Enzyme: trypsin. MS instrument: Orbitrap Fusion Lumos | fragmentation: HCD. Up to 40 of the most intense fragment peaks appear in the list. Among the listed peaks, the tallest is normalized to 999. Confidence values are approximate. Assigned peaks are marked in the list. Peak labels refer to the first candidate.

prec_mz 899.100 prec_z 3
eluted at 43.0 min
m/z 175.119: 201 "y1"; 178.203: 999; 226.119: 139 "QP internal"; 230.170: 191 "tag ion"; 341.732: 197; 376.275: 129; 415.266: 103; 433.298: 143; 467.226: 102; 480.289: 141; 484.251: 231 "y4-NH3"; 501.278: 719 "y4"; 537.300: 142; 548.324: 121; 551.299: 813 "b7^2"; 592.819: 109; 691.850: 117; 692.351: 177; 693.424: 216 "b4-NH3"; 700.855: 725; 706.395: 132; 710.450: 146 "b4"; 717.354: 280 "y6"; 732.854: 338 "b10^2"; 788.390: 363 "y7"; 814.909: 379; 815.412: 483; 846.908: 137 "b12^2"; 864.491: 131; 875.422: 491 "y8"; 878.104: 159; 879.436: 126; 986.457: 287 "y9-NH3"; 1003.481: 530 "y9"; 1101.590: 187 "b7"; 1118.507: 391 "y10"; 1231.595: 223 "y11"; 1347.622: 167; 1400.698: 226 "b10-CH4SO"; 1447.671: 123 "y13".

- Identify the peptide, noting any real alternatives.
  [TMT6plex]-RQPVFEDM[Oxidation]TDIDQSASEPQTR
Probability: 99%

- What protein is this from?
  Interleukin-18 (Il18, P70380), residues 60 to 80.

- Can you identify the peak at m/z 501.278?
  The m/z 501.278 peak is y4, meaning the last 4 residues (PQTR), charge 1+.

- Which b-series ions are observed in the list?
  b4, b7, b10 and b12.

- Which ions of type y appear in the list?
  y1, y4, y6, y7, y8, y9, y10, y11 and y13.